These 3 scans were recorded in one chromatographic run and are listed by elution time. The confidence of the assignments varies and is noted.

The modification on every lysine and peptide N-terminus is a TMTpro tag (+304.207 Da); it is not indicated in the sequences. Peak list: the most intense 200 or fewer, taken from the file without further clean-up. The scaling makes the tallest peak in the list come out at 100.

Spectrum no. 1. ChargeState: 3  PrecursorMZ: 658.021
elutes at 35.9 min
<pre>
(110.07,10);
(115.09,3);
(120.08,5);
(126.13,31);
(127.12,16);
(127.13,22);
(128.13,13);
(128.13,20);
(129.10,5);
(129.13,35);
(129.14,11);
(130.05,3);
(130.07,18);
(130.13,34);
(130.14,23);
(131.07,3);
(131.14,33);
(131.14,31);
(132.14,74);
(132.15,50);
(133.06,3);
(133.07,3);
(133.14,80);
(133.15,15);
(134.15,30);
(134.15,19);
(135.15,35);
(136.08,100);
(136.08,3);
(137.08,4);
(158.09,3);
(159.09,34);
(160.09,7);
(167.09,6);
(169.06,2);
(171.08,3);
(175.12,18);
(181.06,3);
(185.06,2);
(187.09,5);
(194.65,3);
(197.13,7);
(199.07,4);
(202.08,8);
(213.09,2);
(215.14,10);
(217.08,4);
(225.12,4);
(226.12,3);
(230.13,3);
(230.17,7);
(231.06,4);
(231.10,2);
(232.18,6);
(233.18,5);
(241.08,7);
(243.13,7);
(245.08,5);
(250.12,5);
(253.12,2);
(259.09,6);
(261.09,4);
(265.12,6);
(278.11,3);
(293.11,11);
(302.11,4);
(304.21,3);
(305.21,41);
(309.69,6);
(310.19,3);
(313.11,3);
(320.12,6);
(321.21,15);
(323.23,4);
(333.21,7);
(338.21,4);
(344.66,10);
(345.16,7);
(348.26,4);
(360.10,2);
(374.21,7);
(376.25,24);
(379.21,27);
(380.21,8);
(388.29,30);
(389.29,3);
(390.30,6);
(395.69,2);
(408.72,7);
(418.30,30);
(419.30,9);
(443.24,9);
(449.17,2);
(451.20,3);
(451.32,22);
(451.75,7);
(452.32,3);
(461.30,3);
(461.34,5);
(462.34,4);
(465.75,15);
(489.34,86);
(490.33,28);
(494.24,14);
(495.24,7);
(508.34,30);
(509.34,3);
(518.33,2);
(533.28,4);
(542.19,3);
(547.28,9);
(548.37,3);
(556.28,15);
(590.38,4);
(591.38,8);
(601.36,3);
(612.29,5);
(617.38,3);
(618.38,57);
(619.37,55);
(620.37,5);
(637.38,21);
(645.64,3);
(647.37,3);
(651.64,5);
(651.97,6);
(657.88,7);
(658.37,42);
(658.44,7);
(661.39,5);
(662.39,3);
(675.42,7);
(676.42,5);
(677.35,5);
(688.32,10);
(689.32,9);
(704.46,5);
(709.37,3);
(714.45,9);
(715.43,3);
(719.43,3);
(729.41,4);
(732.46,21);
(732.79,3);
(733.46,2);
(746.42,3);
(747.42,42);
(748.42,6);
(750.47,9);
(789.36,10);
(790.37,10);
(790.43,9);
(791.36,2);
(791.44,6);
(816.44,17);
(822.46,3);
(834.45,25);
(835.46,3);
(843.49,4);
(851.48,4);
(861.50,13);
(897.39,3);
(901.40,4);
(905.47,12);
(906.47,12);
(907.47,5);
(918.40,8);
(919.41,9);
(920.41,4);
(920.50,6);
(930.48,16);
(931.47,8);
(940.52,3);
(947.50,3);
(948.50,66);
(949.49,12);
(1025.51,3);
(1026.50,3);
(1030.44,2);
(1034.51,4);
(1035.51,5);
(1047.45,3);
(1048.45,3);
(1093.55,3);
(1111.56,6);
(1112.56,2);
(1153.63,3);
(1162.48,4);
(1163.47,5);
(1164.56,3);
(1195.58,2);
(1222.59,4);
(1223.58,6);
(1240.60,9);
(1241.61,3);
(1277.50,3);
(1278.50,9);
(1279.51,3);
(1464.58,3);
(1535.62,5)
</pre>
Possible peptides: unassigned

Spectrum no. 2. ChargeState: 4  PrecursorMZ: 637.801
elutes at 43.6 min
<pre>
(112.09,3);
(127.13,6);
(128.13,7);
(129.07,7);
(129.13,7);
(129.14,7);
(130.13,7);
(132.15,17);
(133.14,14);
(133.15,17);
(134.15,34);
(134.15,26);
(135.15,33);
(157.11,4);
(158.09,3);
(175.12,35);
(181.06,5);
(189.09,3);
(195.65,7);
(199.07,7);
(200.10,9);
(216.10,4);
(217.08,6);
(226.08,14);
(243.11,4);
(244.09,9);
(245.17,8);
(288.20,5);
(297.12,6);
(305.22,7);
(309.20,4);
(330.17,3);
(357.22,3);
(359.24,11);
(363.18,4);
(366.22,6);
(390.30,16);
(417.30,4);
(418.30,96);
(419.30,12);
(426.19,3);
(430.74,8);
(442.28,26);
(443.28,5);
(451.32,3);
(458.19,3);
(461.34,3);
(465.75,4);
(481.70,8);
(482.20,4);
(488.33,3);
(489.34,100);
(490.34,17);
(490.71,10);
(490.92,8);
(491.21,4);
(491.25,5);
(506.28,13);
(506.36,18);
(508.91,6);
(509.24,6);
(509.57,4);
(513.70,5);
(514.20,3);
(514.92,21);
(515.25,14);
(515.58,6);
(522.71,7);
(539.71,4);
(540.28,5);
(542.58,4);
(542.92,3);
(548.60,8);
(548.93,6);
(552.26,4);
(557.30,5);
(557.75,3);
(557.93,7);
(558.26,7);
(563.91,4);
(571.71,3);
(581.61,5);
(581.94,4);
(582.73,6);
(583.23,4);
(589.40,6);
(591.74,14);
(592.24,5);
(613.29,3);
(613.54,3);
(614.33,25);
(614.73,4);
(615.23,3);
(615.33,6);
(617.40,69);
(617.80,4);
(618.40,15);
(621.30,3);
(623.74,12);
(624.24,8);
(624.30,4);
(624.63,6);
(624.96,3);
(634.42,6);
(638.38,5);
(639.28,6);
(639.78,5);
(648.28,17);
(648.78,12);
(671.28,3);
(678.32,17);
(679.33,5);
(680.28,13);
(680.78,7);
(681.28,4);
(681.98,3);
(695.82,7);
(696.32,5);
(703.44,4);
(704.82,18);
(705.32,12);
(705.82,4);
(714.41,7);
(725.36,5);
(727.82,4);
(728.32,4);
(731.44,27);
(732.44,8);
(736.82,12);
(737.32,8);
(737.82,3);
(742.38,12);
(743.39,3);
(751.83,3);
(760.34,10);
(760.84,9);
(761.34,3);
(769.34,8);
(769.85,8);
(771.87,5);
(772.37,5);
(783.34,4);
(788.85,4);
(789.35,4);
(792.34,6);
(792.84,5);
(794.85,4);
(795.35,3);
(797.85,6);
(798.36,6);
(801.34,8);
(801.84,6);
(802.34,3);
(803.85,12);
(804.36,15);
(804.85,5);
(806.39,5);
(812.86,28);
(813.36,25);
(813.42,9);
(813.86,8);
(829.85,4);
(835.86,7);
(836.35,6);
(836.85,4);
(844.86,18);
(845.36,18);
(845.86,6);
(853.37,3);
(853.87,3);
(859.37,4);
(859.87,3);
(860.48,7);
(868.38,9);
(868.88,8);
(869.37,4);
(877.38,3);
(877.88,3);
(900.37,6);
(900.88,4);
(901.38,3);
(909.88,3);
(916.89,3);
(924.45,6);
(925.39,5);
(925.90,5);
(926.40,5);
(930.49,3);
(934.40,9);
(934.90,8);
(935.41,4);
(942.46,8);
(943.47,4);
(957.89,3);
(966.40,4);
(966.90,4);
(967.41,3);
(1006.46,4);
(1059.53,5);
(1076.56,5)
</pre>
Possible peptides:
  IAQNESELISDEAQGDM(ox)ALR with a calcium ion in place of two protons (+37.947 Da) (unlocalised) (high)
Protein's organism: Mus musculus
Ion assignments:
| m/z | ion |
|---|---|
| 489.34 | b2+ |
| 418.30 | b1+ |
| 617.40 | b3+ |
| 175.12 | y1+ |
| 134.15 | tag reporter |
| 135.15 | tag reporter |
| 812.86 | y15-CH4SO++ |
| 731.44 | b4+ |
| 442.28 | y4-CH4SO+ |
| 134.15 | tag reporter |
| 614.33 | y6-CH4SO+ |
| 813.36 | y15-CH4SO++ M+1 |
| 844.86 | y15++ |
| 704.82 | y13-CH4SO++ |
| 845.36 | y15++ M+1 |
| 132.15 | tag reporter |
| 678.32 | y6+ |
| 648.28 | y12-CH4SO++ |
| 133.15 | tag reporter |
| 490.34 | b2+ M+1 |
| 390.30 | a1+ |
| 618.40 | b3+ M+1 |
| 226.08 | NE-H2O internal |
| 591.74 | y11-CH4SO++ |
| 133.14 | tag reporter |
| 680.28 | y12++ |
| 506.28 | y4+ |
| 742.38 | y7-CH4SO+ |
| 623.74 | y11++ |
| 705.32 | y13-CH4SO++ M+1 |
| 648.78 | y12-CH4SO++ M+1 |
| 736.82 | y13++ |
| 419.30 | b1+ M+1 |
| 359.24 | y3+ |
| 200.10 | AQ internal |
| 934.40 | y17-CH4SO++ |
| 813.42 | y8-CH4SO+ |
| 244.09 | NE internal |
| 942.46 | y9-CH4SO+ |
| 934.90 | y17-CH4SO++ M+1 |
| 624.24 | y11++ M+1 |
| 737.32 | y13++ M+1 |
| 769.85 | y14-CH4SO++ M+1 |
| 769.34 | y14-CH4SO++ |
| 813.86 | y15-CH4SO++ M+2 |
| 801.34 | y14++ |
| 732.44 | b4+ M+1 |
| 129.13 | tag reporter |
| 129.14 | tag reporter |
| 860.48 | b5+ |
| 128.13 | tag reporter |
| 199.07 | ES-H2O internal |
| 714.41 | b4-NH3+ |
| 305.22 | whole tag |
| 680.78 | y12++ M+1 |
| 130.13 | tag reporter |
| 835.86 | y15-H2O++ |
| 217.08 | ES internal |
| 845.86 | y15++ M+2 |
| 836.35 | y15-H2O++ M+1 |
| 589.40 | a3+ |
| 127.13 | tag reporter |
| 900.37 | y16-H2O++ |
| 801.84 | y14++ M+1 |
| 615.33 | y6-CH4SO+ M+1 |
| 792.34 | y14-H2O++ |
| 443.28 | y4-CH4SO+ M+1 |
| 592.24 | y11-CH4SO++ M+1 |
| 679.33 | y6+ M+1 |
| 557.30 | y5-CH4SO+ |
| 792.84 | y14-H2O++ M+1 |
| 288.20 | y2+ |
| 1076.56 | b7+ |
| 806.39 | y7+ |
| 1059.53 | b7-NH3+ |
| 614.73 | y11-H2O++ |
| 900.88 | y16-H2O++ M+1 |
| 966.40 | y17++ |
| 943.47 | y9-CH4SO+ M+1 |
| 966.90 | y17++ M+1 |
| 935.41 | y17-CH4SO++ M+2 |
| 1006.46 | y9+ |
| 243.11 | QN internal |
| 836.85 | y15-H2O++ M+2 |
| 727.82 | y13-H2O++ |
| 681.28 | y12++ M+2 |
| 216.10 | NE-CO internal |
| 703.44 | a4+ |
| 157.11 | y1-H2O+ |
| 705.82 | y13-CH4SO++ M+2 |
| 728.32 | y13-H2O++ M+1 |
| 737.82 | y13++ M+2 |
| 802.34 | y14++ M+2 |
| 671.28 | y12-H2O++ |
| 158.09 | y1-NH3+ |
| 461.34 | a2+ |
| 112.09 | immonium R-NH3 |
| 621.30 | y5+ |
| 615.23 | y11-H2O++ M+1 |
| 571.71 | y10-NH3++ |
| 957.89 | y17-NH3++ |
| 743.39 | y7-CH4SO+ M+1 |
| 967.41 | y17++ M+2 |
| 330.17 | SEL internal |
| 901.38 | y16-H2O++ M+2 |
| 930.49 | b6-NH3+ |
| 189.09 | ES-CO internal |

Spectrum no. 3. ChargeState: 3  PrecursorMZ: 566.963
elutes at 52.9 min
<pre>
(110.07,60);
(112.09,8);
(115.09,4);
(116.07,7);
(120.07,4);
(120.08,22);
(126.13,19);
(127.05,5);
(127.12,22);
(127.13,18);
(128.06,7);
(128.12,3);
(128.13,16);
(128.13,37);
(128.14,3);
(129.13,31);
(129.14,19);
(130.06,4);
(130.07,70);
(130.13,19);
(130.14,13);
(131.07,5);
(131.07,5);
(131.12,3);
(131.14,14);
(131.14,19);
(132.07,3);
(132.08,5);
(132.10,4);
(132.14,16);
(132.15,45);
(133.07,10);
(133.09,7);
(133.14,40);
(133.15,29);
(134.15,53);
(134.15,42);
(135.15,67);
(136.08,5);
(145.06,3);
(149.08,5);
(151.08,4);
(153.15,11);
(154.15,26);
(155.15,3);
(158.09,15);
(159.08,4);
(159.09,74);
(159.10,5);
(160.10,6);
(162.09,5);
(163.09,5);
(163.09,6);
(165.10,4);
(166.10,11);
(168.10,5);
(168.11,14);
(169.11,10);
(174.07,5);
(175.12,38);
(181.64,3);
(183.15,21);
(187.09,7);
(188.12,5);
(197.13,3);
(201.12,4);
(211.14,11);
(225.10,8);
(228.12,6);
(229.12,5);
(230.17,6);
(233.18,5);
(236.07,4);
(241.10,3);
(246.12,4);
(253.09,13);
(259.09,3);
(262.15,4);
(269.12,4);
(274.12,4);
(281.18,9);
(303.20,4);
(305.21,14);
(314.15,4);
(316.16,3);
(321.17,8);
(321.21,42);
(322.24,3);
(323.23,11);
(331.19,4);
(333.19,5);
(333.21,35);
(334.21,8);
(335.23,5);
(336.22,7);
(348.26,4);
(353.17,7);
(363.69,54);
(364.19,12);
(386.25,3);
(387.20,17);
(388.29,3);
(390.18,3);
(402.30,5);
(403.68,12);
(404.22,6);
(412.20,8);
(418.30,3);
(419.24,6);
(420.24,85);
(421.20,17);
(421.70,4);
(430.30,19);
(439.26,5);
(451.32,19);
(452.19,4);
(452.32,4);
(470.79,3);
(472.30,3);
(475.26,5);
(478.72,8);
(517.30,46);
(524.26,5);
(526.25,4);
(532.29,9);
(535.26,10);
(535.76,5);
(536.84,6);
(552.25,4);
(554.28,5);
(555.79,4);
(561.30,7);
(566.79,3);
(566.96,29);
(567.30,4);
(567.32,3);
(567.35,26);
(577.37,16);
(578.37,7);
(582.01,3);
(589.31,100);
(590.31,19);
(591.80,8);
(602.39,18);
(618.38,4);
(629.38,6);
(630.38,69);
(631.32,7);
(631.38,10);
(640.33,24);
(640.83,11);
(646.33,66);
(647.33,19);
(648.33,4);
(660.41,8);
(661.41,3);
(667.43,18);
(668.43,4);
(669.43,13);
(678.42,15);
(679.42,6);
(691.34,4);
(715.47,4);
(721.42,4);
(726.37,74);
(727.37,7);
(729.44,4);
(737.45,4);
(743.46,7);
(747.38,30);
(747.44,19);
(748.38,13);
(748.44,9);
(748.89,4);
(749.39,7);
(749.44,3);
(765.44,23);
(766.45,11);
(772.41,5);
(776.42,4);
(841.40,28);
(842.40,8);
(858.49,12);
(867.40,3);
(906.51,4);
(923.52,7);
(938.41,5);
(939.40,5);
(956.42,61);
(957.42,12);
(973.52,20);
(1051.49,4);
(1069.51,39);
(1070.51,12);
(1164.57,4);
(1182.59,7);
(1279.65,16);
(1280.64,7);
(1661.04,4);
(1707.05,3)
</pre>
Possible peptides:
  DPLLDDHGD(-h2o)FIR (high)
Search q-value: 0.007
Protein's organism: Mus musculus
Order taken from the database: D9-I11
Ion assignments:
| m/z | ion |
|---|---|
| 589.31 | y5+ |
| 420.24 | b1+ |
| 726.37 | y6+ |
| 630.38 | b3+ |
| 135.15 | tag reporter |
| 956.42 | y8+ |
| 110.07 | immonium H |
| 363.69 | y6++ |
| 134.15 | tag reporter |
| 517.30 | b2+ |
| 132.15 | tag reporter |
| 134.15 | tag reporter |
| 133.14 | tag reporter |
| 1069.51 | y9+ |
| 175.12 | y1+ |
| 128.13 | tag reporter |
| 129.13 | tag reporter |
| 566.96 | p+++ |
| 133.15 | tag reporter |
| 841.40 | y7+ |
| 640.33 | y11++ |
| 127.12 | tag reporter |
| 120.08 | immonium F |
| 183.15 | PL-CO internal |
| 973.52 | b6+ |
| 126.13 | tag reporter |
| 130.13 | tag reporter |
| 131.14 | tag reporter |
| 129.14 | tag reporter |
| 590.31 | y5+ M+1 |
| 602.39 | a3+ |
| 127.13 | tag reporter |
| 421.20 | y7++ |
| 1279.65 | y11+ |
| 128.13 | tag reporter |
| 132.14 | tag reporter |
| 158.09 | y1-NH3+ |
| 305.21 | whole tag |
| 131.14 | tag reporter |
| 253.09 | DH internal |
| 130.14 | tag reporter |
| 364.19 | y6++ M+1 |
| 858.49 | b5+ |
| 957.42 | y8+ M+1 |
| 1070.51 | y9+ M+1 |
| 640.83 | y11++ M+1 |
| 211.14 | PL internal |
| 535.26 | y9++ |
| 631.38 | b3+ M+1 |
| 532.29 | y4+ |
| 478.72 | y8++ |
| 225.10 | DH-CO internal |
| 112.09 | immonium R-NH3 |
| 842.40 | y7+ M+1 |
| 412.20 | y7-H2O++ |
| 591.80 | y10++ |
| 631.32 | y11-H2O++ |
| 1280.64 | y11+ M+1 |
| 743.46 | b4+ |
| 1182.59 | y10+ |
| 727.37 | y6+ M+1 |
| 938.41 | y8-H2O+ |
| 939.40 | y8-NH3+ |
| 439.26 | PLLD internal |
| 535.76 | y9++ M+1 |
| 159.10 | y1-NH3+ M+1 |
| 229.12 | LD internal |
| 554.28 | PLLDD internal |
| 1051.49 | y9-H2O+ |
| 715.47 | a4+ |
| 526.25 | y9-H2O++ |
| 555.79 | b7++ |
| 567.30 | p+++ M+1 |
| 201.12 | LD-CO internal |
| 1164.57 | y10-H2O+ |
| 421.70 | y7++ M+1 |
| 128.12 | tag reporter |
| 128.14 | tag reporter |

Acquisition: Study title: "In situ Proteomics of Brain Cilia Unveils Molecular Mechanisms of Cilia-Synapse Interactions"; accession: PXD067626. The material is from Mus musculus. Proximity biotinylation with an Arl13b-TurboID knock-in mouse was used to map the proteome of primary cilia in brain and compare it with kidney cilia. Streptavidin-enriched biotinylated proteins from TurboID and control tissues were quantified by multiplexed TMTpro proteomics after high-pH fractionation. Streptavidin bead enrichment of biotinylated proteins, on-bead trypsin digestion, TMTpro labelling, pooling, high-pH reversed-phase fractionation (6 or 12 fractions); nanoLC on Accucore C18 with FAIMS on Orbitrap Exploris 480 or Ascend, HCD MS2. For digestion, trypsin was used. For these spectra the fragmentation method was HCD.